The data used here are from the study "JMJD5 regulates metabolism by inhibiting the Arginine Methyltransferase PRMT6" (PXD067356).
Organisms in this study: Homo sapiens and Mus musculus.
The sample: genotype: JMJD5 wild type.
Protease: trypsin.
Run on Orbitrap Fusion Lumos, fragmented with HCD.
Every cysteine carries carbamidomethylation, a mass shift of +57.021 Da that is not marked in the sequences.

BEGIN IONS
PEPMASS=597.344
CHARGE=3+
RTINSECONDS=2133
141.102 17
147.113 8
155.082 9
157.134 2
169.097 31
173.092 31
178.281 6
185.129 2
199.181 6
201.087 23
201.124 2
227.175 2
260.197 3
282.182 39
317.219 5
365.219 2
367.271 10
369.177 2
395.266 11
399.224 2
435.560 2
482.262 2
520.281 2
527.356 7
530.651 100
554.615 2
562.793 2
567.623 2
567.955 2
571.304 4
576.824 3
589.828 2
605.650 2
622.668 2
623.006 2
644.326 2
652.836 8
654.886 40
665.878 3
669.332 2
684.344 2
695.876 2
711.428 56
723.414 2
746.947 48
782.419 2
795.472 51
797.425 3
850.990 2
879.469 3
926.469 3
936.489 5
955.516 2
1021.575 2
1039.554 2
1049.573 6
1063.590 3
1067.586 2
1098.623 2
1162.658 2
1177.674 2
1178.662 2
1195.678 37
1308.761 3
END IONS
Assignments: {"147.11": "y_1 +K", "260.20": "y_2 +L", "317.22": "y_3 +G", "527.36": "y_5 +PI", "1098.62": "y_10", "1195.68": "y_11 +P", "1308.76": "y_12 +I", "654.89": "y_12^2+", "711.43": "y_13^2+ +I", "746.95": "y_14^2+ +A", "795.47": "y_15^2+ +P", "530.65": "y_15^3+", "201.09": "b_2 +AE", "369.18": "b_4 +PA", "482.26": "b_5 +I", "1177.67": "y_11-H2O", "1178.66": "y_11-NH3", "589.83": "y_11-NH3^2+", "850.99": "y_16-H2O^2+", "173.09": "a_2", "141.10": "internal PA-CO", "157.13": "internal AI-CO", "169.10": "internal PA", "185.13": "internal AI", "199.18": "internal II-CO", "227.18": "internal II", "282.18": "internal PAI", "395.27": "internal PAII", "669.33": "internal PATRNE"}
First choice: AEPAIIPATRNEPIGLK (prob. 0.99)
PTMs: none | Molecular formula: C80H136N22O24 | Calculated monoisotopic mass: 1789.0098 Da | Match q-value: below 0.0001 | Protein: Katanin p80 WD40 repeat-containing subunit B1 (KATNB1, Q9BVA0) | Organism: Homo sapiens | Precursor neutral mass: 1789.010 Da